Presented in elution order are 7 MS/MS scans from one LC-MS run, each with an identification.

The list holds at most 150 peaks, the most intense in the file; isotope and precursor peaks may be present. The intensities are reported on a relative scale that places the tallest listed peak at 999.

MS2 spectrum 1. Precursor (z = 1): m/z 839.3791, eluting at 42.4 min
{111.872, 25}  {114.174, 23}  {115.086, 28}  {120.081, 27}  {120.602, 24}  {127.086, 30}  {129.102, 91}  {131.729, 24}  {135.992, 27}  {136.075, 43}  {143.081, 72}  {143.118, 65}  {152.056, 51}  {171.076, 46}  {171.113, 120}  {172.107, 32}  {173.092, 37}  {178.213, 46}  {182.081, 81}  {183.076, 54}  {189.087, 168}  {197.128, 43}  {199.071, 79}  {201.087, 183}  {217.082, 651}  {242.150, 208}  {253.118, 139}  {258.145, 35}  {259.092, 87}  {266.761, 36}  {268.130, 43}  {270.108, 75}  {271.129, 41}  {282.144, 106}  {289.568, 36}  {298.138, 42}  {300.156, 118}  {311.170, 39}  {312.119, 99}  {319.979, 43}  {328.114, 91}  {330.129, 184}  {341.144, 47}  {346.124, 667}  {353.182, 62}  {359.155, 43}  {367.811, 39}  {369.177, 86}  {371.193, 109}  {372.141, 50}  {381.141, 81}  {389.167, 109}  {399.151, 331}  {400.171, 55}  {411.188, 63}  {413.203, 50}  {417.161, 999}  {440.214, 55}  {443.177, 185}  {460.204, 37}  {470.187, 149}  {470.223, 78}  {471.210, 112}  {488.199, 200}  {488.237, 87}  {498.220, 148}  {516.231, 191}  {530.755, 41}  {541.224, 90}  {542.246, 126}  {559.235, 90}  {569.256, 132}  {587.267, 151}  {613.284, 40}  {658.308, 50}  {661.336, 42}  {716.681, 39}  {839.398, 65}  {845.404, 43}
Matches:
1. SEEAVAAY	very strong, 99%
Precursor error: +1.1 ppm
Explained intensity: 64%
Cleavages seen: 6 of 7
Residues whose order the peaks leave open: S1-E2
Assignments: 115.086 -> int(AA-CO), 136.075 -> imm. Y, 143.081 -> int(AA), 143.118 -> int(AV-CO), 171.113 -> int(AV), 173.092 -> int(EA-CO), 182.081 -> y1, 183.076 -> int(EA-H2O), 189.087 -> a2, 201.087 -> int(EA), 217.082 -> b2, 242.150 -> int(AVA), 253.118 -> y2, 259.092 -> int(EE), 282.144 -> int(EAV-H2O), 300.156 -> int(EAV), 312.119 -> int(EEA-H2O), 330.129 -> int(EEA), 346.124 -> b3, 371.193 -> int(EAVA), 389.167 -> a4, 399.151 -> b4-H2O, 417.161 -> b4, 488.237 -> a5, 498.220 -> b5-H2O, 516.231 -> b5, 569.256 -> b6-H2O, 587.267 -> b6, 658.308 -> b7

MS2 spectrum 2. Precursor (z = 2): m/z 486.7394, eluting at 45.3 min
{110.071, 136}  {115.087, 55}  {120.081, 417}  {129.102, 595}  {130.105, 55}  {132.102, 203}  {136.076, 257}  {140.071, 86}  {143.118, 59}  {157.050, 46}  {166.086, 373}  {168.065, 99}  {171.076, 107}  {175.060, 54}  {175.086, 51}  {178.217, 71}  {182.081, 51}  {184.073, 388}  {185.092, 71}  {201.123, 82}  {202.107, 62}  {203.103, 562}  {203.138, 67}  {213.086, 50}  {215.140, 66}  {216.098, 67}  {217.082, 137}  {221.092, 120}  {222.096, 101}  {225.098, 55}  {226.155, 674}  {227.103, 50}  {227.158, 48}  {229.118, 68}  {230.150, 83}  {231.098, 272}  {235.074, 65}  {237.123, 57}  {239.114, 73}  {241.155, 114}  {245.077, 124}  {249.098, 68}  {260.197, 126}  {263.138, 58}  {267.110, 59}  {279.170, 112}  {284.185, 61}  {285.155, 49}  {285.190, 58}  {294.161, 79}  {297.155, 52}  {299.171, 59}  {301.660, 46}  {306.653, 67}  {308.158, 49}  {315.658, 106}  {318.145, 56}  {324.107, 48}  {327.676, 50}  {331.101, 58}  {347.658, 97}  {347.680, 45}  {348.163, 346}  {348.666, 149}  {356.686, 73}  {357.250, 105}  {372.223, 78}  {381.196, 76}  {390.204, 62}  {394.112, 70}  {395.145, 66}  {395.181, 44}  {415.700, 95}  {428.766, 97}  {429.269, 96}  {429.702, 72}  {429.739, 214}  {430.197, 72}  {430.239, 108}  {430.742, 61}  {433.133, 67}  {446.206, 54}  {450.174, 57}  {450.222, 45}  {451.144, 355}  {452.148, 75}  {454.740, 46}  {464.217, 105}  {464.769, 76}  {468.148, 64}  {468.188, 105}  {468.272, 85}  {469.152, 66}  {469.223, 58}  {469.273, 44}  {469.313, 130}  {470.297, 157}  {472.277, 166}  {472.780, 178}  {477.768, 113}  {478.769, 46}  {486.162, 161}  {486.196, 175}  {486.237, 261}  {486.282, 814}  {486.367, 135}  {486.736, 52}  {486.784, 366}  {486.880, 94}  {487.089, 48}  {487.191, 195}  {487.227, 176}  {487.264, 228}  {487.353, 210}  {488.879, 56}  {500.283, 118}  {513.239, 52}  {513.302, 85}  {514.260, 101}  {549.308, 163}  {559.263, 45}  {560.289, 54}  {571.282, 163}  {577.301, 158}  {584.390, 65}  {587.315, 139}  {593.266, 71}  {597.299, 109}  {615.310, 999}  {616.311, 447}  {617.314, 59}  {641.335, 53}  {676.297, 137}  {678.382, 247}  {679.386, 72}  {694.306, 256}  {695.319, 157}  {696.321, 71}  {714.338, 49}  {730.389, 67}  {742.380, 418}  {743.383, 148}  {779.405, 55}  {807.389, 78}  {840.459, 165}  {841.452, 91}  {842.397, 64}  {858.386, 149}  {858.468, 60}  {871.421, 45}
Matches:
1. TETKSM(+15.99)IF	strong, 90%
Precursor error: +0.9 ppm
Explained intensity: 18%
Cleavages seen: 6 of 7
Residues whose order the peaks leave open: S5-M6
Assignments: 120.081 -> imm. F, 166.086 -> y1, 203.103 -> a2, 213.086 -> b2-H2O, 231.098 -> b2, 279.170 -> y2, 347.658 -> b6^2, 454.740 -> precursor-CH4SO^2, 486.736 -> precursor^2, 513.239 -> y4, 641.335 -> y5, 676.297 -> b6-H2O, 678.382 -> y6-CH4SO, 679.386 -> y6-CH4SO M+1, 694.306 -> b6, 742.380 -> y6, 743.383 -> y6 M+1, 807.389 -> b7, 871.421 -> y7

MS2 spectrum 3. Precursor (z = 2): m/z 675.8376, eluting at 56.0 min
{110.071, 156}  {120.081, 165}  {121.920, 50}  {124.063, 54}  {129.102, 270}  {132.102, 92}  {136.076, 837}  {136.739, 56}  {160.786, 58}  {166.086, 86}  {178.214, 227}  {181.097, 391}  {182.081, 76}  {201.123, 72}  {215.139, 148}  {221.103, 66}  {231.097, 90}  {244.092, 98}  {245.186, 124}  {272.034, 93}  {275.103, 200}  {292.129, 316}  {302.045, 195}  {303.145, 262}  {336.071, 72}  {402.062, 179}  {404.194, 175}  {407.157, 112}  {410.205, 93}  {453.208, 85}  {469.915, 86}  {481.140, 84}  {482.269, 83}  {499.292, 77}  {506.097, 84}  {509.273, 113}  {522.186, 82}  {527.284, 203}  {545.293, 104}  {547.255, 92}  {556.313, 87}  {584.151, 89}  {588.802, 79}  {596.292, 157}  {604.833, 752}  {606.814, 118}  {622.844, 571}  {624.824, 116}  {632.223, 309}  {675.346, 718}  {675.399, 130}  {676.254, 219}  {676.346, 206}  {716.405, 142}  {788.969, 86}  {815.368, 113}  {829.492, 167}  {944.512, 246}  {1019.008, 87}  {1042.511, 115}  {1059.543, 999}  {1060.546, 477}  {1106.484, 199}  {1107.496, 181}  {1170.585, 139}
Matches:
1. YQDDINRSNLL	very strong, 99%
Precursor error: +2.3 ppm
Explained intensity: 36%
Cleavages seen: 7 of 10
Residues whose order the peaks leave open: Y1-Q2, N6-R7, S8-N9
Assignments: 132.102 -> y1, 136.076 -> imm. Y, 245.186 -> y2, 275.103 -> b2-NH3, 292.129 -> b2, 407.157 -> b3, 453.208 -> b7^2, 522.186 -> b4, 716.405 -> y6, 829.492 -> y7, 944.512 -> y8, 1042.511 -> y9-NH3, 1059.543 -> y9, 1060.546 -> y9 M+1, 1106.484 -> b9, 1107.496 -> b9 M+1, 1170.585 -> y10-NH3

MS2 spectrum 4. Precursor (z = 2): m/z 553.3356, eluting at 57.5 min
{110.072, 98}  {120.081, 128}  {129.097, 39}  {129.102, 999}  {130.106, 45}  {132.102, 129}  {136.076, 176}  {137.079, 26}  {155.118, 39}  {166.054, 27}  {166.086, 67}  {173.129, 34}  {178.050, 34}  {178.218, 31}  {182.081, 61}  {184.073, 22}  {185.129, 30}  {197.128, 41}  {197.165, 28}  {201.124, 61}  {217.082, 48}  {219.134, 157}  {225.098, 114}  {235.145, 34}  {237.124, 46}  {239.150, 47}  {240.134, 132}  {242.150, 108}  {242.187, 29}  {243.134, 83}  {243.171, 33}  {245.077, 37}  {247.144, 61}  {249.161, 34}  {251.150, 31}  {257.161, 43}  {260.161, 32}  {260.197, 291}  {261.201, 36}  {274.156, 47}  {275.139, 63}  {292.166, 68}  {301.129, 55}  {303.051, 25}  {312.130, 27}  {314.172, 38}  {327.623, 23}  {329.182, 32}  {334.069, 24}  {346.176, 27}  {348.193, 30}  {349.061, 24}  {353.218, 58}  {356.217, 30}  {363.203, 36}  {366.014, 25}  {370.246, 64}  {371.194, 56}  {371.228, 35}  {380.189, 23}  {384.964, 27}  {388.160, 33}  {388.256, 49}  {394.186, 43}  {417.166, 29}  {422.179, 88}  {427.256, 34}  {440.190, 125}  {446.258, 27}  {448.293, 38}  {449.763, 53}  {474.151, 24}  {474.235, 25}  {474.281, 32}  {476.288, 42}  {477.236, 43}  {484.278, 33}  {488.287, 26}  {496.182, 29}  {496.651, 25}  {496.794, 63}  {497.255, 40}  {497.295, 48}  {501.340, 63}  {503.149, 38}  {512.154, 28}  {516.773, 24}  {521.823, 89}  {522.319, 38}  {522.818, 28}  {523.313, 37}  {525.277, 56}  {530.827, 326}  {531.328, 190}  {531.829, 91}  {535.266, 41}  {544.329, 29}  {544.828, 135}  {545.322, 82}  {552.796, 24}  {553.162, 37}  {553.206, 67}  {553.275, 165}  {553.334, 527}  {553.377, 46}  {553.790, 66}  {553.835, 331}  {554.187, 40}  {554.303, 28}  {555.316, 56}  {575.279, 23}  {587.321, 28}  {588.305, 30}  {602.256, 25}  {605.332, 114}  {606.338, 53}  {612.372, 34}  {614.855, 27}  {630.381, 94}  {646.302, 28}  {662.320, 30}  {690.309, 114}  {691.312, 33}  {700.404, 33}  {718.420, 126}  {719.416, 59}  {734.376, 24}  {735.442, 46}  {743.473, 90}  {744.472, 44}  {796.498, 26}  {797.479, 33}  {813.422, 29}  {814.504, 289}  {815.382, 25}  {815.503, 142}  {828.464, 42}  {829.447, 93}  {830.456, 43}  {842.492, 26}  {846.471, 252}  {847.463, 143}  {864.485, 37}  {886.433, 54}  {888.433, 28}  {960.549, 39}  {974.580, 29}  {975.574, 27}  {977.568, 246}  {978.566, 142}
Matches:
1. KYALELQKL	very strong, 99%
Precursor error: +2.1 ppm
Explained intensity: 41%
Cleavages seen: 8 of 8
Residues whose order the peaks leave open: none
Assignments: 132.102 -> y1, 136.076 -> imm. Y, 137.079 -> imm. Y M+1, 242.187 -> y2-H2O, 243.171 -> y2-NH3, 260.197 -> y2, 261.201 -> y2 M+1, 274.156 -> b2-H2O, 275.139 -> b2-NH3, 292.166 -> b2, 314.172 -> int(ALE), 346.176 -> b3-NH3, 348.193 -> int(YAL), 356.217 -> int(LEL), 363.203 -> b3, 370.246 -> y3-H2O, 371.194 -> int(ELQ), 371.228 -> y3-NH3, 388.256 -> y3, 427.256 -> int(ALEL), 448.293 -> a4, 476.288 -> b4, 477.236 -> int(YALE), 484.278 -> int(LELQ), 501.340 -> y4, 544.329 -> precursor-H2O^2, 553.334 -> precursor^2, 553.835 -> precursor^2 M+1, 587.321 -> b5-H2O, 588.305 -> b5-NH3, 605.332 -> b5, 606.338 -> b5 M+1, 612.372 -> y5-H2O, 630.381 -> y5, 700.404 -> b6-H2O, 718.420 -> b6, 743.473 -> y6, 744.472 -> y6 M+1, 796.498 -> y7-H2O, 797.479 -> y7-NH3, 814.504 -> y7, 815.503 -> y7 M+1, 828.464 -> b7-H2O, 829.447 -> b7-NH3, 830.456 -> b7-NH3 M+1, 846.471 -> b7, 960.549 -> y8-NH3, 977.568 -> y8, 978.566 -> y8 M+1

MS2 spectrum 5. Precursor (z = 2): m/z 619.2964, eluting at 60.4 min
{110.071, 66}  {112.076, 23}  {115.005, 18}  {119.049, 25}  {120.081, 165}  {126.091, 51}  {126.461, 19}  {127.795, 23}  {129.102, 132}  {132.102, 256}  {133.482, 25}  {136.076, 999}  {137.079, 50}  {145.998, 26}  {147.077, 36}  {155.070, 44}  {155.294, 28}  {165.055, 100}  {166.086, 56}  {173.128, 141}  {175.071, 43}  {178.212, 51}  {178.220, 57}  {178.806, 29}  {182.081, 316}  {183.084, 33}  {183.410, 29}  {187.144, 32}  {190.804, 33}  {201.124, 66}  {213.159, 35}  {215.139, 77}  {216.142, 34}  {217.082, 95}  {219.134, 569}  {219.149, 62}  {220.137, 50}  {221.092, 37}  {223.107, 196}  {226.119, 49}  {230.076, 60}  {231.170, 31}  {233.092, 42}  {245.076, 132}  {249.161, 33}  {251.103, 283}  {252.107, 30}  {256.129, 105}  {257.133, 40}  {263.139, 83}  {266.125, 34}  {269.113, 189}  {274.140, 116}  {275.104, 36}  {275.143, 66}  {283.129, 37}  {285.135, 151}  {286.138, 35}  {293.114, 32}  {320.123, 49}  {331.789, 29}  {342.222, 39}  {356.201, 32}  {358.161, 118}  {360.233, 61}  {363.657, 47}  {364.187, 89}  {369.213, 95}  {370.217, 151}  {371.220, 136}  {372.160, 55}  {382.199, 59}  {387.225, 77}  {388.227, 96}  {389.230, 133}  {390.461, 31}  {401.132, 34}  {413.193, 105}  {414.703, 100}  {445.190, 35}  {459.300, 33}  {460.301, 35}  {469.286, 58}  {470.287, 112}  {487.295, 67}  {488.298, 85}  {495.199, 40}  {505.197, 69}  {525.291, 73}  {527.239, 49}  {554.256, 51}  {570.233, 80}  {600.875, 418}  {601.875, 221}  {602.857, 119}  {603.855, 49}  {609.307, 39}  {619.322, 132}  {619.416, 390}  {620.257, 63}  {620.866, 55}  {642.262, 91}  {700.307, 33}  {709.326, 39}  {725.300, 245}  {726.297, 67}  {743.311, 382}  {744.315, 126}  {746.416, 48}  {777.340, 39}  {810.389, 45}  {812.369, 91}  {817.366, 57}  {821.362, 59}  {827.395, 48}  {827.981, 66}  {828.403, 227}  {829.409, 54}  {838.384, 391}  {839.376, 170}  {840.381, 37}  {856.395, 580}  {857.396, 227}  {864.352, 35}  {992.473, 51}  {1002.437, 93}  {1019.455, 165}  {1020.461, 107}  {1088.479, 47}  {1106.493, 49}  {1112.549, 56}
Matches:
1. FHQNDTIYSL	very strong, 99%
Precursor error: +0.6 ppm
Explained intensity: 50%
Cleavages seen: 8 of 9
Residues whose order the peaks leave open: F1-H2
Assignments: 110.071 -> imm. H, 120.081 -> imm. F, 132.102 -> y1, 136.076 -> imm. Y, 137.079 -> imm. Y M+1, 187.144 -> int(TI-CO), 201.124 -> y2-H2O, 215.139 -> int(TI), 217.082 -> int(DT), 219.134 -> y2, 220.137 -> y2 M+1, 223.107 -> int(YS-CO), 230.076 -> int(ND), 233.092 -> int(YS-H2O), 251.103 -> int(YS), 252.107 -> int(YS) M+1, 266.125 -> int(HQ), 285.135 -> b2, 286.138 -> b2 M+1, 364.187 -> y3-H2O, 372.160 -> b6^2, 382.199 -> y3, 413.193 -> b3, 495.199 -> int(HQND), 527.239 -> b4, 642.262 -> b5, 725.300 -> b6-H2O, 743.311 -> b6, 744.315 -> b6 M+1, 828.403 -> a7, 829.409 -> a7 M+1, 838.384 -> b7-H2O, 839.376 -> b7-NH3, 840.381 -> b7-NH3 M+1, 856.395 -> b7, 857.396 -> b7 M+1, 1002.437 -> b8-NH3, 1019.455 -> b8, 1020.461 -> b8 M+1, 1088.479 -> b9-H2O, 1106.493 -> b9

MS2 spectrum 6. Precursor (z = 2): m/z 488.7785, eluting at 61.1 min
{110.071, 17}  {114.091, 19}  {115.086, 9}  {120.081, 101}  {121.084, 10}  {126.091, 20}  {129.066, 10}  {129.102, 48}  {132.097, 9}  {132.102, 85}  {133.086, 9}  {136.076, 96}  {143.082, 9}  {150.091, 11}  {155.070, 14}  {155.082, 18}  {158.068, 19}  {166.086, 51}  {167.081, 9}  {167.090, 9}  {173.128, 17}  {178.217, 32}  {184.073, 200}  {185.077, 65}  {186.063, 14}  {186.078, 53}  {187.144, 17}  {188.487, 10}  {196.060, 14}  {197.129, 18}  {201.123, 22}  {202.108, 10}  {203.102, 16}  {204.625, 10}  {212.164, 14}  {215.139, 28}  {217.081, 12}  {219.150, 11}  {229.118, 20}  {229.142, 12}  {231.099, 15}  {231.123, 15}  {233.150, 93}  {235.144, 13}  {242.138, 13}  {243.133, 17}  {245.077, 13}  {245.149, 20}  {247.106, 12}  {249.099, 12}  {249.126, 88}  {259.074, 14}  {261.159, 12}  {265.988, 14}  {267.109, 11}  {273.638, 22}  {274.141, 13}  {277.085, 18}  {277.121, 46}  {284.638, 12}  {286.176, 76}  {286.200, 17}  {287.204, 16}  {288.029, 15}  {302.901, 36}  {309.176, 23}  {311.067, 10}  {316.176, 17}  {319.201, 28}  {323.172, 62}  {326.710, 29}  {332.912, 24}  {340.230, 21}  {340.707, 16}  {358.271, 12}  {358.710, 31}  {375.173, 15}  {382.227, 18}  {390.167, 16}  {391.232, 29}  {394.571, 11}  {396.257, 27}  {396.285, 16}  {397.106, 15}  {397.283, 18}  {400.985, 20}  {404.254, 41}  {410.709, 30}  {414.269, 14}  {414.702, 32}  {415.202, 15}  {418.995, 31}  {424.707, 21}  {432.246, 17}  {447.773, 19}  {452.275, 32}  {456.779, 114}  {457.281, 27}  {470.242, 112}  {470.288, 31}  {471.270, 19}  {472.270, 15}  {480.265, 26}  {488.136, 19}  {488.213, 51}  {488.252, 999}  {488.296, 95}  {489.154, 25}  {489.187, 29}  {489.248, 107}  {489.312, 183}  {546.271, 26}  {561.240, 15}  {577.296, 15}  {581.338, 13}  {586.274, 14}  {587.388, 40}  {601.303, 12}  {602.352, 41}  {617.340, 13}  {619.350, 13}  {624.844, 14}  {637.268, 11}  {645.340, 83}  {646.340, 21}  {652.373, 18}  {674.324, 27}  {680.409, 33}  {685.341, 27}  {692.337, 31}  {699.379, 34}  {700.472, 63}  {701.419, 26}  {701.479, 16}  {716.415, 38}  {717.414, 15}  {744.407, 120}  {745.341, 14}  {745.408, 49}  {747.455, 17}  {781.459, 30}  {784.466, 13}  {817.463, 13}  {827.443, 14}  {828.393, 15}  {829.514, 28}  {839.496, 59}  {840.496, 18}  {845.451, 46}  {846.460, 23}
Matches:
1. M(+15.99)EIRVVTL	very strong, 99%
Precursor error: +0.1 ppm
Explained intensity: 22%
Cleavages seen: 7 of 7
Residues whose order the peaks leave open: none
Assignments: 114.091 -> y1-H2O, 132.102 -> y1, 215.139 -> y2-H2O, 233.150 -> y2, 259.074 -> b2-H2O, 273.638 -> b4^2, 274.141 -> b4^2 M+1, 277.085 -> b2, 323.172 -> b5^2, 390.167 -> b3, 456.779 -> precursor-CH4SO^2, 457.281 -> precursor-CH4SO^2 M+1, 480.265 -> precursor-NH3^2, 546.271 -> b4, 581.338 -> b5-CH4SO, 587.388 -> y5, 617.340 -> a5, 645.340 -> b5, 646.340 -> b5 M+1, 680.409 -> b6-CH4SO, 700.472 -> y6, 701.479 -> y6 M+1, 716.415 -> a6, 717.414 -> a6 M+1, 744.407 -> b6, 745.408 -> b6 M+1, 781.459 -> b7-CH4SO, 817.463 -> a7, 827.443 -> b7-H2O, 829.514 -> y7, 845.451 -> b7, 846.460 -> b7 M+1

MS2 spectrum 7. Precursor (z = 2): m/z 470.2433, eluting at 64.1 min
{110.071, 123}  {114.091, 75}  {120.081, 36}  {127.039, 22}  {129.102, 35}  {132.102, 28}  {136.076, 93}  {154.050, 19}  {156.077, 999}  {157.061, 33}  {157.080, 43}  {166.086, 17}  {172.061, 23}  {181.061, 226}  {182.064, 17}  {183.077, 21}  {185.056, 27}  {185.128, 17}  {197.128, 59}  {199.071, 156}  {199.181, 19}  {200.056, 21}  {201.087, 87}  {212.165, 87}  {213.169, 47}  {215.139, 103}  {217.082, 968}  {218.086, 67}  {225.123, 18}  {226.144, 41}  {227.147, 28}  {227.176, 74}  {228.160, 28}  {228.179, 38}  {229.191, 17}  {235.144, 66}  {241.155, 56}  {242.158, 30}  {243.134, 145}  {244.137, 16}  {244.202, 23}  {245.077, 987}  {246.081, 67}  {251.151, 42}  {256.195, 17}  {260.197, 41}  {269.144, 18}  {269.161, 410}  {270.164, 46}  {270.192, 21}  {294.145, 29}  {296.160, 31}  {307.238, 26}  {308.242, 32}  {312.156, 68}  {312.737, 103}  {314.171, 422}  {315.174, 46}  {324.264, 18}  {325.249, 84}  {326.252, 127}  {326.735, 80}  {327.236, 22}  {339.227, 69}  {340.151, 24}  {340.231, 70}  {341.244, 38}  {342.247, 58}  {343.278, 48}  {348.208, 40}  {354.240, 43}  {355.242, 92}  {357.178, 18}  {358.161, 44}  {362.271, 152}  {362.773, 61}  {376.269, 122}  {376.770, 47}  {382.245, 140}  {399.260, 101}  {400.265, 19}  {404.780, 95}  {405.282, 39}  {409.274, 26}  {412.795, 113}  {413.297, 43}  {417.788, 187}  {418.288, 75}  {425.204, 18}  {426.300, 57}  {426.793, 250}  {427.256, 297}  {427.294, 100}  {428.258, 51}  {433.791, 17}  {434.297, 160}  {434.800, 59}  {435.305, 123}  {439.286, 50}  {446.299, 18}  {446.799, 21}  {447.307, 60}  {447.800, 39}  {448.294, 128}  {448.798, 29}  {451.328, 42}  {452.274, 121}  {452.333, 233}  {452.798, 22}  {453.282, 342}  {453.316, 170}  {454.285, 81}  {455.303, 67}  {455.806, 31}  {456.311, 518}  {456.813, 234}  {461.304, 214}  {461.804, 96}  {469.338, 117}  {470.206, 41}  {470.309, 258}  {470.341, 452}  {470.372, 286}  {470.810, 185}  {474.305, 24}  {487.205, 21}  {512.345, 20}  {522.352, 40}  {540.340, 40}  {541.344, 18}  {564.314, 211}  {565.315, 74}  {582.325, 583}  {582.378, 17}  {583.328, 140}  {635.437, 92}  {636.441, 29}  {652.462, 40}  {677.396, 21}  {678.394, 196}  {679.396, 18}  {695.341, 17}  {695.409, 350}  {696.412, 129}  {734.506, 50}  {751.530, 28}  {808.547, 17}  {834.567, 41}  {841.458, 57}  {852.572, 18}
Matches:
1. DEIEALIH	very strong, 99%
Precursor error: +1.2 ppm
Explained intensity: 46%
Cleavages seen: 6 of 7
Residues whose order the peaks leave open: D1-E2
Assignments: 110.071 -> imm. H, 156.077 -> y1, 157.080 -> y1 M+1, 183.077 -> int(EA-H2O), 185.128 -> int(AL), 199.181 -> int(LI-CO), 201.087 -> int(EA), 215.139 -> int(EI-CO), 217.082 -> a2, 218.086 -> a2 M+1, 225.123 -> int(EI-H2O), 227.176 -> int(LI), 243.134 -> int(EI), 244.137 -> int(EI) M+1, 245.077 -> b2, 246.081 -> b2 M+1, 251.151 -> y2-H2O, 269.161 -> y2, 270.164 -> y2 M+1, 296.160 -> int(IEA-H2O), 314.171 -> int(IEA), 315.174 -> int(IEA) M+1, 340.151 -> b3-H2O, 348.208 -> y6^2, 358.161 -> b3, 382.245 -> y3, 427.256 -> int(IEAL), 428.258 -> int(IEAL) M+1, 453.282 -> y4, 454.285 -> y4 M+1, 487.205 -> b4, 564.314 -> y5-H2O, 565.315 -> y5-H2O M+1, 582.325 -> y5, 583.328 -> y5 M+1, 677.396 -> y6-H2O, 695.409 -> y6, 696.412 -> y6 M+1

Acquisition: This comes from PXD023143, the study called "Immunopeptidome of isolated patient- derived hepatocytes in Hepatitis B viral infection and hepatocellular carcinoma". The sample comes from Homo sapiens. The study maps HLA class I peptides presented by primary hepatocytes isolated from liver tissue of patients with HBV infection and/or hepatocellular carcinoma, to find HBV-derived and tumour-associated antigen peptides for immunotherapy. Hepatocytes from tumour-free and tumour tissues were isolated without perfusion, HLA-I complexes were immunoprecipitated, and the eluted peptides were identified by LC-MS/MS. Sample conditions: extract: HLA-I bound peptides (immunoprecipitation). No protease was added before measurement. Instrument: Orbitrap Fusion Lumos; fragmentation: HCD.